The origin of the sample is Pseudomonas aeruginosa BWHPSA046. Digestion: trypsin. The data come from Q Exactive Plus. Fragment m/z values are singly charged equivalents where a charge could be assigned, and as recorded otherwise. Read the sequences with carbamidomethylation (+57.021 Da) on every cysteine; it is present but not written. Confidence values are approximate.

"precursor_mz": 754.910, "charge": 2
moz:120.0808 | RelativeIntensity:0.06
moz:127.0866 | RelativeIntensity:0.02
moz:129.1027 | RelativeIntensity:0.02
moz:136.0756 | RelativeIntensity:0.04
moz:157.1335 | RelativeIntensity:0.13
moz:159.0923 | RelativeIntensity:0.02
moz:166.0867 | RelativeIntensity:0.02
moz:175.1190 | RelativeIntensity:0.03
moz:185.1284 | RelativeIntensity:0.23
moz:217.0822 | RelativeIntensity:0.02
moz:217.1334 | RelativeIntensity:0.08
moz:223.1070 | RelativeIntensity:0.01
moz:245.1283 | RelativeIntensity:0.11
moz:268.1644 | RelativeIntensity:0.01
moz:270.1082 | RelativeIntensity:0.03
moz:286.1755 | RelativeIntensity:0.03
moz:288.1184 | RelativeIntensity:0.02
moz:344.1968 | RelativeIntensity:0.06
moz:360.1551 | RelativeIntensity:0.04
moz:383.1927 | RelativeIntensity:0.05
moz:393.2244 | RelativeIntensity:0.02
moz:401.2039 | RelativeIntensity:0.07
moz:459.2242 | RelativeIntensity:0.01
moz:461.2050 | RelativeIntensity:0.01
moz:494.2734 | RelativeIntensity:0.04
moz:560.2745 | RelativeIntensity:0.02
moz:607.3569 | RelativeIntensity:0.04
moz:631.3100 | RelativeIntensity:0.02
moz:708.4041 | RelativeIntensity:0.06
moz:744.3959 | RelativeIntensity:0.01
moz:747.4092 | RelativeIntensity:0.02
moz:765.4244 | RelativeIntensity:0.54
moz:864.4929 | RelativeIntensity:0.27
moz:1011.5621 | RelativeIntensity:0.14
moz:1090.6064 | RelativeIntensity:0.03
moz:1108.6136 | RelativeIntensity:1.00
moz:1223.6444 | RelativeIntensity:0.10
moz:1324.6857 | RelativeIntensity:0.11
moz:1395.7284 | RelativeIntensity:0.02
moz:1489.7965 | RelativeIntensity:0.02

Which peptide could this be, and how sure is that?
IATDPFVGTLTFAR
Conf.: firm

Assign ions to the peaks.
y1 175.1190, y3 393.2244, y4 494.2734, y5 607.3569, y6 708.4041, y7 765.4244, y8 864.4929, y9 1011.5621, y10 1108.6136, y11 1223.6444, y12 1324.6857, y13 1395.7284, b2 185.1284, b3 286.1755, b4 401.2039, b7 744.3959, y7-H2O 747.4092, y10-H2O 1090.6064, b3-H2O 268.1644, b4-H2O 383.1927, a2 157.1335, TD internal 217.0822, PF-CO internal 217.1334, PF internal 245.1283, ATD-H2O internal 270.1082, ATD internal 288.1184, PFV internal 344.1968, DPF internal 360.1551, DPFV internal 459.2242, TDPF internal 461.2050, F immonium 120.0808